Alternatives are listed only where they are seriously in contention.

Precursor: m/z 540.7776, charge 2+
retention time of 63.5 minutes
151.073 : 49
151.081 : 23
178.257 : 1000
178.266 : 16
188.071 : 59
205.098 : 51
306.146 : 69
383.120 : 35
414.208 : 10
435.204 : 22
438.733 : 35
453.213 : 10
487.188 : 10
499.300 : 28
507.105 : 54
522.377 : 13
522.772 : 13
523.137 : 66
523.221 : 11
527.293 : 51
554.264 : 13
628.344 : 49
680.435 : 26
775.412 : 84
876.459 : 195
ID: REGAITFTW
Match probability: 99%
Modifications: none
Molecular formula: C50H73N13O14
Mass error: +0.6 ppm
Intensity explained: 31%
Cleavages seen: 5 of 8
Protein match: Signal transducer and activator of transcription 1-alpha/beta (STAT1, P42224)
Location: 608-616
Protein's organism: Homo sapiens
Residues the ladder does not order: R1-A4
Peak assignments:
b8+	876.459
b7+	775.412
y2+	306.146
b5+	527.293
y1+	205.098
b6+	628.344
b8++	438.733
a5+	499.300
y3-H2O+	435.204
y4+	554.264
b4+	414.208
y3+	453.213

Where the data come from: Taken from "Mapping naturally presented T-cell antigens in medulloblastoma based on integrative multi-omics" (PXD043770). Species sampled: Homo sapiens. The sample: material: brain tumor tissue; clinical group: medulloblastoma; extract: HLA class I immunoprecipitation (W6/32). Protease digestion: not performed. How were the spectra acquired? On Orbitrap Fusion Lumos, using CID.